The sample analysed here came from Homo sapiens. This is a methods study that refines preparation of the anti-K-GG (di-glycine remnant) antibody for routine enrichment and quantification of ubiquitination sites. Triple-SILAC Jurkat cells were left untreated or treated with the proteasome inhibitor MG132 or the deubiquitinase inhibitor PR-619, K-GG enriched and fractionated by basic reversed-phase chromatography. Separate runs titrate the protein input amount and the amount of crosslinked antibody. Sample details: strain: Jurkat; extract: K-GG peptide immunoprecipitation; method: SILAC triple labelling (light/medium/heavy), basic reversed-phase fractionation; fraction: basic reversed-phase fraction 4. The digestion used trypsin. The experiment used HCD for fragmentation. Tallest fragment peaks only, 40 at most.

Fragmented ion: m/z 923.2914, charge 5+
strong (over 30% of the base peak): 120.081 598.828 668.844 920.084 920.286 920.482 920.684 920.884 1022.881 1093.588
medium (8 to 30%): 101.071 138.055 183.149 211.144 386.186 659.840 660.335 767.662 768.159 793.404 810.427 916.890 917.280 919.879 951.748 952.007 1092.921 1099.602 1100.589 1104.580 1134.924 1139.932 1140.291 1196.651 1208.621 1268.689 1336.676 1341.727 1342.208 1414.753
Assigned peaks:
1099.602	y9+
1196.651	y10+
598.828	y10++
1414.753	y12+
1022.881	y26+++
1092.921	y28+++
810.427	b7+
1208.621	b11+
1336.676	b12+
668.844	b12++
793.404	b7-NH3+
659.840	b12-H2O++
660.335	b12-NH3++
101.071	a1+
919.879	parent-NH3^5
386.186	internal-PC[Carbamidomethyl]K
120.081	immonium F
920.084	parent-NH3^5 13C
920.286	parent-NH3^5 13C2
920.482	parent-NH3^5 13C3
Possible identities:
1. QANLVHFPPGFQPIPC[Carbamidomethyl]KPLFFDLALNHVAFPPLEDKLEQK [possible]